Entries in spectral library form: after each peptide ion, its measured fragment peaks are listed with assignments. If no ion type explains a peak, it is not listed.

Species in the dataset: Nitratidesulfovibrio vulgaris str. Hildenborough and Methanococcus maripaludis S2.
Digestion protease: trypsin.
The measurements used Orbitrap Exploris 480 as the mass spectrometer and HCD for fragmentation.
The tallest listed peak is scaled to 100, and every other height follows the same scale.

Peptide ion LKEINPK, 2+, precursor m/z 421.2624
129.10 100.0 <y1-H2O>
130.09 7.6 <y1-NH3>
147.11 23.7 <y1>
242.19 7.9 <b2>
244.17 27.5 <y2>
356.21 13.6 <y6-NH3++>
358.21 8.9 <y3>
364.72 36.2 <y6++>
471.29 13.7 <y4>
582.32 12.5 <y5-H2O>
600.34 82.6 <y5>
728.43 24.0 <y6>
Chance of being right: 99%